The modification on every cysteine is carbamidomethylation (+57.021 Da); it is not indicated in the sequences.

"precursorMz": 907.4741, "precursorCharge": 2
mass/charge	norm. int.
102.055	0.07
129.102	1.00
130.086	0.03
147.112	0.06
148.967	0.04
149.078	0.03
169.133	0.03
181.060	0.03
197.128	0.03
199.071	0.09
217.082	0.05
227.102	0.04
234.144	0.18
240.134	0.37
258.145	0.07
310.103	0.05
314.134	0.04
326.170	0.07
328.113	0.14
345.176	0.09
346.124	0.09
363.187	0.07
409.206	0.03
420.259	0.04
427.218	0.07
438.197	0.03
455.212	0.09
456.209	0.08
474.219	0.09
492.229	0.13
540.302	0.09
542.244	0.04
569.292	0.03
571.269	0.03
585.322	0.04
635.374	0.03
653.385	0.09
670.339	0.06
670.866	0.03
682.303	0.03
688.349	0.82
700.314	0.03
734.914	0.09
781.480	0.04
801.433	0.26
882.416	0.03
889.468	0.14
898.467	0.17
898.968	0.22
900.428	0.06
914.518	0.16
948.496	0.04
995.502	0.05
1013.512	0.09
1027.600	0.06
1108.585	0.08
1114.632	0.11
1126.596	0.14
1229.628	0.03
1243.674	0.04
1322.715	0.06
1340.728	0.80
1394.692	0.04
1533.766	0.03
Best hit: ESEKPESIILPVEESK
Assignment confidence: 99%
Mods: none
Calculated mass: 1812.9357 Da
Protein's organism: Homo sapiens
Order taken from the database: E1-S2, P11-V12
Assigned peaks:
  147.112 y1
  234.144 y2
  363.187 y3
  492.229 y4
  688.349 y6
  801.433 y7
  914.518 y8
  1027.600 y9
  1114.632 y10
  1243.674 y11
  1340.728 y12
  670.866 y12++
  734.914 y13++
  217.082 b2
  346.124 b3
  474.219 b4
  571.269 b5
  700.314 b6
  900.428 b8
  1013.512 b9
  1126.596 b10
  1322.715 b12
  129.102 y1-H2O
  130.086 y1-NH3
  345.176 y3-H2O
  670.339 y6-H2O
  199.071 b2-H2O
  328.113 b3-H2O
  456.209 b4-H2O
  682.303 b6-H2O
  882.416 b8-H2O
  995.502 b9-H2O
  1108.585 b10-H2O
  102.055 a1
  898.467 prec-H2O++
  169.133 internal PV-CO
  197.128 internal PV
  227.102 internal PE
  240.134 internal EK-H2O
  258.145 internal EK
  314.134 internal PES
  326.170 internal PVE
  427.218 internal PESI
  455.212 internal PVEE
  540.302 internal PESII
  542.244 internal PVEES
  653.385 internal PESIIL
  898.968 prec-H2O++ isotope

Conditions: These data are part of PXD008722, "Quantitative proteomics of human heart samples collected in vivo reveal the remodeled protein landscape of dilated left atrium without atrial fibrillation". The sample was prepared from Homo sapiens. Experimental condition: material: right atrium biopsy; clinical group: mitral valve regurgitation; fraction: 3. The peptides come from proteins digested with trypsin. Fragmentation: HCD; instrument: Q Exactive.